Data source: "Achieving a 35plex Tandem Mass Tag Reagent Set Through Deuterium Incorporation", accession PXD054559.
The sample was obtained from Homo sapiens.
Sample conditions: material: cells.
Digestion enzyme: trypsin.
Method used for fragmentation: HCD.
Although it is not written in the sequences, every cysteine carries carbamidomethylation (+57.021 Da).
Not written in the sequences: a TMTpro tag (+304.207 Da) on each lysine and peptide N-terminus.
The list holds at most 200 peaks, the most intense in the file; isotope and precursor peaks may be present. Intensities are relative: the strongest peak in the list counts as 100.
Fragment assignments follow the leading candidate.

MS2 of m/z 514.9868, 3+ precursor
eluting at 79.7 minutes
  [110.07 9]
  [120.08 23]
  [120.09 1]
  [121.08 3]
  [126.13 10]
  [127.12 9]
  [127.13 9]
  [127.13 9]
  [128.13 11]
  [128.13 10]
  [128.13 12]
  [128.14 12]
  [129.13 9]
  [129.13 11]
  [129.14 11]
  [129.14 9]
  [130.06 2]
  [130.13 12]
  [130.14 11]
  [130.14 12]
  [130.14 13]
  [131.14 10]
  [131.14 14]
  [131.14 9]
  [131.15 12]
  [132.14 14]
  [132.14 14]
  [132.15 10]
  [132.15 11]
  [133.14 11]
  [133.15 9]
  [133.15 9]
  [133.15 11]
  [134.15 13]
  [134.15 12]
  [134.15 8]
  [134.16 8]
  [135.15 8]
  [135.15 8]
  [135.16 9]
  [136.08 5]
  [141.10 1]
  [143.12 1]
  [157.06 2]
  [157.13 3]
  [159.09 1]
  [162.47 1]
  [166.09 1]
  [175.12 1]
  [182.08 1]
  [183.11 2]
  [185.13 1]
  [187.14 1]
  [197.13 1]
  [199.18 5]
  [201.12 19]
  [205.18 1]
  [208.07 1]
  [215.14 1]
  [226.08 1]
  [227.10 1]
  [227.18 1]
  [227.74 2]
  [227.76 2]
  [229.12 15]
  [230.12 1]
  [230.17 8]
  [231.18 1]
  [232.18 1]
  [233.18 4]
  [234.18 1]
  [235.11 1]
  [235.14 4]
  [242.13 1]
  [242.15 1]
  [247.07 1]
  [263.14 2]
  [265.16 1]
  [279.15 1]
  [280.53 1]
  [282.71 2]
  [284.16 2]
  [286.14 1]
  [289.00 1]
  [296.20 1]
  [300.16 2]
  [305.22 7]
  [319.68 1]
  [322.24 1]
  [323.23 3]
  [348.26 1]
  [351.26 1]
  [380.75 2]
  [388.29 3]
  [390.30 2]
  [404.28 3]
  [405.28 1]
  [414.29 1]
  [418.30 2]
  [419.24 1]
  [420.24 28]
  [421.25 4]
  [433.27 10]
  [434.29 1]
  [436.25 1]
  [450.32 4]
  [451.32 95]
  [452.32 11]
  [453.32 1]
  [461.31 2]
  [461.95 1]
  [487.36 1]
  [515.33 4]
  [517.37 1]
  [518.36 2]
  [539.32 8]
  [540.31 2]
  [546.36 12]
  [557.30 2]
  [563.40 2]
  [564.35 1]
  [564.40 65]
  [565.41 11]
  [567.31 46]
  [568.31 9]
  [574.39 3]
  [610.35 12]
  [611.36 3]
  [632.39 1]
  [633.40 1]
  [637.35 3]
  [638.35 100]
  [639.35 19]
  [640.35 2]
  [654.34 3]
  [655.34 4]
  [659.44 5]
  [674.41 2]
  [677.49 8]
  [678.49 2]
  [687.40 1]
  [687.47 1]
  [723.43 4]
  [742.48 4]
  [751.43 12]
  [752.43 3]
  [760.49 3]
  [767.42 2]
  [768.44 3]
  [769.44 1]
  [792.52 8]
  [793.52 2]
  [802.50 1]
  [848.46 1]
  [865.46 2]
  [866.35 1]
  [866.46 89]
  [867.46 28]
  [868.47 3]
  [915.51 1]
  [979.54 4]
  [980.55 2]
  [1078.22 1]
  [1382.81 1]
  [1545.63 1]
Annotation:
| m/z | ion |
|---|---|
| 451.32 | y1 |
| 564.40 | y2 |
| 282.71 | y2++ |
| 677.49 | y3 |
| 792.52 | y4 |
| 420.24 | b1 |
| 567.31 | b2 |
| 638.35 | b3 |
| 751.43 | b4 |
| 866.46 | b5 |
| 979.54 | b6 |
| 434.29 | y1-NH3 |
| 539.32 | a2 |
| 610.35 | a3 |
| 723.43 | a4 |
| 157.13 | int(AI-CO) |
| 185.13 | int(AI) |
| 199.18 | int(II-CO) |
| 201.12 | int(ID-CO) |
| 227.18 | int(II) |
| 229.12 | int(ID) |
| 300.16 | int(AID) |
| 120.08 | Imm-F |
| 305.22 | cleaved tag |
| 126.13 | reporter |
| 127.12 | reporter |
| 127.13 | reporter |
| 127.13 | reporter |
| 128.13 | reporter |
| 128.13 | reporter |
| 128.13 | reporter |
| 128.14 | reporter |
| 129.13 | reporter |
| 129.13 | reporter |
| 129.14 | reporter |
| 129.14 | reporter |
| 130.13 | reporter |
| 130.14 | reporter |
| 130.14 | reporter |
| 130.14 | reporter |
| 131.14 | reporter |
| 131.14 | reporter |
| 131.14 | reporter |
| 131.15 | reporter |
| 132.14 | reporter |
| 132.14 | reporter |
| 132.15 | reporter |
| 132.15 | reporter |
| 133.14 | reporter |
| 133.15 | reporter |
| 133.15 | reporter |
| 133.15 | reporter |
| 134.15 | reporter |
| 134.15 | reporter |
| 134.15 | reporter |
| 134.16 | reporter |
| 135.15 | reporter |
| 135.15 | reporter |
| 135.16 | reporter |
| 121.08 | Imm-F iso1 |
| 230.12 | int(ID) iso1 |
| 421.25 | b1 iso1 |
| 452.32 | y1 iso1 |
| 540.31 | a2 iso1 |
| 565.41 | y2 iso1 |
| 568.31 | b2 iso1 |
| 611.36 | a3 iso1 |
| 639.35 | b3 iso1 |
| 640.35 | b3 iso2 |
| 678.49 | y3 iso1 |
| 752.43 | b4 iso1 |
| 793.52 | y4 iso1 |
| 867.46 | b5 iso1 |
| 868.47 | b5 iso2 |
| 980.55 | b6 iso1 |
Interpretation: DFAIDIIK, very high
PTMs: only the fixed ones
Chemical formula: C60[13C]14H121N11[15N]4O19
Precursor error: +4.6 ppm
Intensity explained: 85%
Bonds covered: 7 of 7
Source protein: Inorganic pyrophosphatase (PPA1, Q15181)
Taxon: Homo sapiens
Measured neutral mass: 1541.939 Da
Residues whose order the peaks leave open: none